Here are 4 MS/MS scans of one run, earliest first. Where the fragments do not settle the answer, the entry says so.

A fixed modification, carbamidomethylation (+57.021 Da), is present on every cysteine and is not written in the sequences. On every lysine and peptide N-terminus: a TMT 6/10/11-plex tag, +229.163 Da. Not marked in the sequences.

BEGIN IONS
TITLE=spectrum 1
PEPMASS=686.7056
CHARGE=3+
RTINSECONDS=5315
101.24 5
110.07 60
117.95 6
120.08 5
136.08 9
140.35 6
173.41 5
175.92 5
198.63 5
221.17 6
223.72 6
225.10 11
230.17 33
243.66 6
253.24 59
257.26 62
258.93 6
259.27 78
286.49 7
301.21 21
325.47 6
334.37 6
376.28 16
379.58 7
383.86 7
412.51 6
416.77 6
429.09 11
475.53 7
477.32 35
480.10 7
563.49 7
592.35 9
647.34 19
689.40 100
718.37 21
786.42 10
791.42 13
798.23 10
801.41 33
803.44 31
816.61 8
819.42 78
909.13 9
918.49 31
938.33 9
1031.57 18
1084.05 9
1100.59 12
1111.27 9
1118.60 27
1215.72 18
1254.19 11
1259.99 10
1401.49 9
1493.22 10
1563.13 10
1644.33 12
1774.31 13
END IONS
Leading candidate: AS(-18.01)GGYATVISHNPDTK
Certainty: high
Other candidates: nothing close
Theoretical neutral mass: 2057.0947 Da
Protein match: Large ribosomal subunit protein uL2 (MGAL_10B002447, A0A8B6C5C7)
Observed mass: 2057.095 Da
Interpreted peaks:
* 110.07 = imm(H)
* 136.08 = imm(Y)
* 225.10 = SH internal
* 230.17 = intact tag
* 301.21 = b1+
* 376.28 = y1+
* 477.32 = y2+
* 592.35 = y3+
* 647.34 = b5+
* 689.40 = y4+
* 718.37 = b6+
* 786.42 = y5-NH3+
* 791.42 = a7+
* 801.41 = b7-H2O+
* 803.44 = y5+
* 819.42 = b7+
* 918.49 = b8+
* 1031.57 = b9+
* 1100.59 = b10-H2O+
* 1118.60 = b10+

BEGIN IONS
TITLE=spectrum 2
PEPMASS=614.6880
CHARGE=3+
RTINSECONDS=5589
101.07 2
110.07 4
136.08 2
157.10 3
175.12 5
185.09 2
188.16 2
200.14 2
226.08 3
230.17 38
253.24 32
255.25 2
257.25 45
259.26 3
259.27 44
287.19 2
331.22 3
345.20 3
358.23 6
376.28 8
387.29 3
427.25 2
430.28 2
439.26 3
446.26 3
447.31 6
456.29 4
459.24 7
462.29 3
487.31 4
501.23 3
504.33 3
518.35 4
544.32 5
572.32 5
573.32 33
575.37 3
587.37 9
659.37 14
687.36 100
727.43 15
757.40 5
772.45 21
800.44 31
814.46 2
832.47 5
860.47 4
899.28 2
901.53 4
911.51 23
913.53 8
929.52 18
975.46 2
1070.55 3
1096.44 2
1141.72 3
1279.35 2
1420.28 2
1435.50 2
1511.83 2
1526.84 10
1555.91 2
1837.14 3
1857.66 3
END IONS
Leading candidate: GASQNIIPSS(-18.01)TGAAK
Certainty: low
Other candidates: GASQNIIPSST(-18.01)GAAK (very low); GASQNIIPS(-18.01)STGAAK (very low)
The doubt is over which residue is modified.
Observed mass: 1841.042 Da
Interpreted peaks under the best match:
* 101.07 = imm(Q)
* 157.10 = PS-CO internal
* 185.09 = PS internal
* 230.17 = intact tag
* 287.19 = b1+
* 358.23 = b2+
* 376.28 = y1+
* 427.25 = b3-H2O+
* 430.28 = y2-NH3+
* 447.31 = y2+
* 518.35 = y3+
* 573.32 = b4+
* 575.37 = y4+
* 659.37 = a5+
* 687.36 = b5+
* 727.43 = y6-H2O+
* 772.45 = a6+
* 800.44 = b6+
* 814.46 = y7-H2O+
* 832.47 = y7+
* 911.51 = y8-H2O+
* 913.53 = b7+
* 929.52 = y8+

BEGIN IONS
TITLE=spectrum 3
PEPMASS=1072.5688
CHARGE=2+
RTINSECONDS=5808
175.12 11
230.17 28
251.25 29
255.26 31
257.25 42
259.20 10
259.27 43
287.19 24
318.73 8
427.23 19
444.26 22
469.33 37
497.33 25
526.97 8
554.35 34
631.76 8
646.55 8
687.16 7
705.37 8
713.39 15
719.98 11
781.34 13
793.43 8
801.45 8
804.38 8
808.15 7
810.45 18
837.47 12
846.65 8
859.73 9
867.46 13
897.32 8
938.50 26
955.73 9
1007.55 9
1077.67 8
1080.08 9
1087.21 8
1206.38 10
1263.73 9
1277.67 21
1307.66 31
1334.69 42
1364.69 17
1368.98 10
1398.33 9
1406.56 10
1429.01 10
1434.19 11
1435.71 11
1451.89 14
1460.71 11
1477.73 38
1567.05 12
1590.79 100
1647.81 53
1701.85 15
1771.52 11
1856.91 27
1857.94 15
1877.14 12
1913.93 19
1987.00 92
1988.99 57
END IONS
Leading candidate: GPLGP(+15.99)P(+15.99)GPSGQAGPP(+15.99)GVP(+15.99)GVR
Certainty: moderate
Other candidates: nothing close
Observed mass: 2143.123 Da
Interpreted peaks:
* 175.12 = y1+
* 230.17 = intact tag
* 259.20 = a1+
* 287.19 = b1+
* 427.23 = y4-NH3+
* 444.26 = y4+
* 469.33 = a3+
* 497.33 = b3+
* 554.35 = b4+
* 713.39 = y7+
* 793.43 = y8-NH3+
* 810.45 = y8+
* 837.47 = b7+
* 867.46 = y9+
* 938.50 = y10+
* 1277.67 = b12+
* 1307.66 = y14+
* 1334.69 = b13+
* 1364.69 = y15+
* 1460.71 = y16-NH3+
* 1477.73 = y16+
* 1590.79 = y17+
* 1647.81 = y18+
* 1857.94 = y20+

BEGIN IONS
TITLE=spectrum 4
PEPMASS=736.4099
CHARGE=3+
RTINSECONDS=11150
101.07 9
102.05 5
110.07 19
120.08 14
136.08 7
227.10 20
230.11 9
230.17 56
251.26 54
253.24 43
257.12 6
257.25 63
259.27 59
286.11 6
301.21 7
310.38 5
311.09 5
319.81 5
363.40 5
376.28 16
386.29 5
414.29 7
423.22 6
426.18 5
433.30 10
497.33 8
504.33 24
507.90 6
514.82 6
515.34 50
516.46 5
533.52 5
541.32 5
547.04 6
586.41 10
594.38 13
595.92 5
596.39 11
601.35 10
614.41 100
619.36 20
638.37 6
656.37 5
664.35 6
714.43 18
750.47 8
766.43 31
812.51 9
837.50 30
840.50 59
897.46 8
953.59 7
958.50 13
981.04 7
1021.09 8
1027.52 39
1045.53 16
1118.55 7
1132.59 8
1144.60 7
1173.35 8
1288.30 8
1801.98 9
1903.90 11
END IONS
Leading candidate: no confident match
Observed mass: 2206.208 Da

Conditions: The sample under study is from Mytilus galloprovincialis. Sample conditions: run type: fraction series; material: gills; mixed conditions: control, solvent control (acetone) and TDCPP 10 µg/L at 7 and 28 days; extract: high pH reversed-phase peptide fraction; fraction: fraction 6. Proteins were digested with trypsin. The spectra were recorded on LTQ Orbitrap Elite.